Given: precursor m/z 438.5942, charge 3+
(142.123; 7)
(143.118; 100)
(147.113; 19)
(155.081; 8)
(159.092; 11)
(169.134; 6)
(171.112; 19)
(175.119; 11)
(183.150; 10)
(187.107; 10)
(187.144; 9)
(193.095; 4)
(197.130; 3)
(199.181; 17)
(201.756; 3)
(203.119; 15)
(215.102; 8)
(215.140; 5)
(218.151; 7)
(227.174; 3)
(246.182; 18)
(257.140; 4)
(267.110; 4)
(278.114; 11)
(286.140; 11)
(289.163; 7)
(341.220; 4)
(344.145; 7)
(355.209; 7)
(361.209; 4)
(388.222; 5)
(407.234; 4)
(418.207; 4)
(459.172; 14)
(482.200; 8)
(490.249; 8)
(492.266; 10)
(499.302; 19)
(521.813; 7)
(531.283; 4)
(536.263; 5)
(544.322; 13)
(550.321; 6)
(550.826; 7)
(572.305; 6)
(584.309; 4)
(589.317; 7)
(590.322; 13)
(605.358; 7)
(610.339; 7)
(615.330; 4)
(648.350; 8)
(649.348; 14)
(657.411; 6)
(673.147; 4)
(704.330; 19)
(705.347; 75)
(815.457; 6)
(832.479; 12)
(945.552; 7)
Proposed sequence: LTGPIQVIHHAK, probability 99%
Mods: none; Formula: C60H100N18O15; Theoretical neutral mass: 1312.7616 Da; Observed mass: 1312.761 Da
Peak identities:
(142.123; 7) "unassigned"
(143.118; 100) "unassigned"
(147.113; 19) "y1"
(155.081; 8) "unassigned"
(159.092; 11) "unassigned"
(169.134; 6) "unassigned"
(171.112; 19) "unassigned"
(175.119; 11) "unassigned"
(183.150; 10) "unassigned"
(187.107; 10) "unassigned"
(187.144; 9) "a2"
(193.095; 4) "unassigned"
(197.130; 3) "b2-H2O"
(199.181; 17) "unassigned"
(201.756; 3) "unassigned"
(203.119; 15) "unassigned"
(215.102; 8) "unassigned"
(215.140; 5) "b2"
(218.151; 7) "y2"
(227.174; 3) "unassigned"
(246.182; 18) "unassigned"
(257.140; 4) "unassigned"
(267.110; 4) "unassigned"
(278.114; 11) "unassigned"
(286.140; 11) "unassigned"
(289.163; 7) "unassigned"
(341.220; 4) "unassigned"
(344.145; 7) "unassigned"
(355.209; 7) "y3"
(361.209; 4) "unassigned"
(388.222; 5) "unassigned"
(407.234; 4) "unassigned"
(418.207; 4) "unassigned"
(459.172; 14) "unassigned"
(482.200; 8) "unassigned"
(490.249; 8) "unassigned"
(492.266; 10) "y4"
(499.302; 19) "unassigned"
(521.813; 7) "y9^2"
(531.283; 4) "unassigned"
(536.263; 5) "unassigned"
(544.322; 13) "unassigned"
(550.321; 6) "y10^2"
(550.826; 7) "y10^2+i"
(572.305; 6) "unassigned"
(584.309; 4) "unassigned"
(589.317; 7) "unassigned"
(590.322; 13) "unassigned"
(605.358; 7) "y5"
(610.339; 7) "unassigned"
(615.330; 4) "unassigned"
(648.350; 8) "unassigned"
(649.348; 14) "unassigned"
(657.411; 6) "unassigned"
(673.147; 4) "unassigned"
(704.330; 19) "unassigned"
(705.347; 75) "unassigned"
(815.457; 6) "y7-NH3"
(832.479; 12) "y7"
(945.552; 7) "y8"

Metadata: Sample source (organism): Mus musculus. Digestion of the proteins employed trypsin. The instrument in this experiment was Orbitrap Exploris 480; ions were fragmented by HCD.